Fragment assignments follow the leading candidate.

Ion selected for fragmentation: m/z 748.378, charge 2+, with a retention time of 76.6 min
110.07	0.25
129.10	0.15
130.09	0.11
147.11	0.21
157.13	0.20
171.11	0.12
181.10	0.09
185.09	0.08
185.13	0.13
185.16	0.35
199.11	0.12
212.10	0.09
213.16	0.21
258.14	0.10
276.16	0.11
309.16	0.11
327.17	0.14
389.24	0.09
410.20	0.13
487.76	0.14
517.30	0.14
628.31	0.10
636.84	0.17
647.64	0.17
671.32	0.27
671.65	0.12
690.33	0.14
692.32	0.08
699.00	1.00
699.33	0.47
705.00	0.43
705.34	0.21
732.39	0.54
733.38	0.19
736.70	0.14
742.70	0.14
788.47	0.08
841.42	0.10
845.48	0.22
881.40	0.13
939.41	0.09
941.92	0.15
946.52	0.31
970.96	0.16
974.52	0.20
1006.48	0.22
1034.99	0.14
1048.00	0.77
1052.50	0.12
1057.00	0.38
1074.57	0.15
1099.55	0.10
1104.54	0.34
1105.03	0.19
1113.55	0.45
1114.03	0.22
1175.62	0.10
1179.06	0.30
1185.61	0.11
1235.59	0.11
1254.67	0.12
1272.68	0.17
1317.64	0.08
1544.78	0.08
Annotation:
- y1, 147.11
- y2, 276.16
- y3, 389.24
- y8, 974.52
- y1-H2O, 129.10
- y1-NH3, 130.09
- y2-H2O, 258.14
- y9-NH3, 1104.54
- b2-H2O, 185.09
What it could be:
#1 TTATM[Oxidation]WALQSIEK (probable)
Modifications: oxidation on M5
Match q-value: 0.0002
Residues the ladder does not order: T1-M5, W6-S10

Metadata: Biological source: Rattus norvegicus. The study asks how a spontaneous nonsense mutation in the Tuft1 gene, found in the BXH6 recombinant inbred rat strain, affects glucose and lipid metabolism. Liver proteomes of four wild-type and four Tuft1 mutant BXH6 rats were compared by label-free DDA proteomics. The sample: strain: BXH6 recombinant inbred; material: liver; genotype: Tuft1 nonsense mutant. Peptides were generated by digestion with trypsin. Instrument: Orbitrap Exploris 480, HCD.